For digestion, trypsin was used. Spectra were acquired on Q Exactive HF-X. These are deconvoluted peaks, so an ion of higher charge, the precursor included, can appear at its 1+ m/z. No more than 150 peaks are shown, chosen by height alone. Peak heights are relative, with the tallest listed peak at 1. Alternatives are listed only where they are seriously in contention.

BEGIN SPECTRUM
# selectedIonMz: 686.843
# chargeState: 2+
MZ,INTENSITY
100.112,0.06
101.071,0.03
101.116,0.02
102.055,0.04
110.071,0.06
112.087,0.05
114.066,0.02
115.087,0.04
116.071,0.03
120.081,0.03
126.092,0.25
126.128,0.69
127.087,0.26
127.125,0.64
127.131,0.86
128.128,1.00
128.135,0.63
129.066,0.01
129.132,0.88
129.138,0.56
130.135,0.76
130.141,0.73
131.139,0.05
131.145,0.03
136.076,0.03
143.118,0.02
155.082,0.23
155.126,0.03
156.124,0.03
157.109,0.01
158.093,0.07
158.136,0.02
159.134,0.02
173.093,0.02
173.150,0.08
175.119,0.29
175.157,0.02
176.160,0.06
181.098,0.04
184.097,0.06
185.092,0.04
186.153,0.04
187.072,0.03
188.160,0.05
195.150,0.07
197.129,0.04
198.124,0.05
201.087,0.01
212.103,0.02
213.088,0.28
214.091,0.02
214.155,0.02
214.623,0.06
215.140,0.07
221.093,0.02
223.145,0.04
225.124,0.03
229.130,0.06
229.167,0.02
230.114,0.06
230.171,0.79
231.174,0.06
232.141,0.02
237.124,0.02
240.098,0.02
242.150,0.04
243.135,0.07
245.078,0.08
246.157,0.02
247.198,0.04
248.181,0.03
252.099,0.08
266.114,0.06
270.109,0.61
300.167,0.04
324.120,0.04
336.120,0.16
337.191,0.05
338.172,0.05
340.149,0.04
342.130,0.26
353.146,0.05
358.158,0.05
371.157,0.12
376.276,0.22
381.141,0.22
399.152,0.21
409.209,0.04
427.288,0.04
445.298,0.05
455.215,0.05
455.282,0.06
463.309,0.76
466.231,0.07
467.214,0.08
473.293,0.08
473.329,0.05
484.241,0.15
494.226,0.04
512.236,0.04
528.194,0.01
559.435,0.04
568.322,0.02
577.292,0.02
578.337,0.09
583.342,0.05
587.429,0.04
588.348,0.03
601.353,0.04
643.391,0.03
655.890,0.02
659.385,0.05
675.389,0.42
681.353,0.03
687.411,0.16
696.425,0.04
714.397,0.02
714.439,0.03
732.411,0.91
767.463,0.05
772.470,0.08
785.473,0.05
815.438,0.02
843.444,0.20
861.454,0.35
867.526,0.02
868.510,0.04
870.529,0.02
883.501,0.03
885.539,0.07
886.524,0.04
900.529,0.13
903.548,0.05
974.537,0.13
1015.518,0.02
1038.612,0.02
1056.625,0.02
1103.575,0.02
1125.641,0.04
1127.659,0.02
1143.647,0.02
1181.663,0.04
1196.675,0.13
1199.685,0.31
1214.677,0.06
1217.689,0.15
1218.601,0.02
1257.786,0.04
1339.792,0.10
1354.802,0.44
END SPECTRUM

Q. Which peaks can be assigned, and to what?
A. 376.28 y1 | 463.31 y2 | 578.34 y3 | 675.39 y4 | 732.41 y5 | 861.45 y6 | 974.54 y7 | 1103.58 y8 | 1218.60 y9 | 155.08 b2 | 270.11 b3 | 399.15 b4 | 512.24 b5 | 445.30 y2-H2O | 714.40 y5-H2O | 843.44 y6-H2O | 252.10 b3-H2O | 381.14 b4-H2O | 494.23 b5-H2O | 371.16 a4 | 484.24 a5 | 185.09 PD-CO internal | 187.07 EG internal | 213.09 PD internal | 215.14 EL-CO internal | 225.12 EL-H2O internal | 243.14 EL internal | 245.08 DE internal | 324.12 PDE-H2O internal | 342.13 PDE internal | 455.22 PDEL internal | 102.06 immonium E | 230.17 intact tag | 126.13 reporter | 127.13 reporter | 127.13 reporter | 128.13 reporter | 128.14 reporter | 129.13 reporter | 129.14 reporter | 130.14 reporter | 130.14 reporter | 131.14 reporter | 131.15 reporter | 214.09 PD internal isotope | 231.17 intact tag isotope

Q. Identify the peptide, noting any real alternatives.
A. GPDELEGPDSK[+229.1629]
Confidence: 0.99

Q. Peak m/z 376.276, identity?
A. m/z 376.276: y1, the last residue (K), charge 1+.

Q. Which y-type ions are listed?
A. y1, y2, y3, y4, y5, y6, y7, y8 and y9.

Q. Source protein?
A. Protein PRRC2A (PRRC2A, P48634), residues 214 to 224.